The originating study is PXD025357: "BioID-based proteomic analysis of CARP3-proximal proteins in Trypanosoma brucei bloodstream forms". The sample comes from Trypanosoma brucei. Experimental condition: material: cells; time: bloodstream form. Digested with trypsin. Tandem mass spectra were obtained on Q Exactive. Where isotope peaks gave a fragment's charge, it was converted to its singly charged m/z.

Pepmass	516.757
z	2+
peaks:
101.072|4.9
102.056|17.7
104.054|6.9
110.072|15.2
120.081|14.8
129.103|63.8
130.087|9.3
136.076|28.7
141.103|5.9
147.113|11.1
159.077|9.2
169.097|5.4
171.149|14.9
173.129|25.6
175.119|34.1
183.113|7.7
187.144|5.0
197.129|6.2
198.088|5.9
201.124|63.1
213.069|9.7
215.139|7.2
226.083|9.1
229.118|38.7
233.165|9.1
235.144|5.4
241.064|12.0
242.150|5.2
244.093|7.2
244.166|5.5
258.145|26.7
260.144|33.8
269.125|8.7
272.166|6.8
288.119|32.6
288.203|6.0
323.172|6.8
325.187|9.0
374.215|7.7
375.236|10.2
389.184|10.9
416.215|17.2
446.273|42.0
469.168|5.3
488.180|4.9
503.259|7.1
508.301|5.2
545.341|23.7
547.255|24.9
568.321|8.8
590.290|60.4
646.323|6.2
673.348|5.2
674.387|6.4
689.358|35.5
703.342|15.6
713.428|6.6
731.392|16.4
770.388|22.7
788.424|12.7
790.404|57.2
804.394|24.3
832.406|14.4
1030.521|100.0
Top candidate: VETGVMKPGD - 95%
Modified residues: none | Formula: C43H73N11O16S | Monoisotopic mass: 1031.4957 Da | Share of listed intensity explained: 25% | Neutral mass: 1031.499 Da | Termini: one end was not made by the enzyme | Residues the ladder does not order: V1-E2, P8-D10
Explained peaks: {"288.119": "y3 +PGD", "416.215": "y4 +K", "547.255": "y5 +M", "646.323": "y6 +V", "703.342": "y7 +G", "804.394": "y8 +T", "229.118": "b2 +VE", "201.124": "a2", "258.145": "TGV internal", "389.184": "TGVM internal", "102.056": "imm(E)", "104.054": "imm(M)"}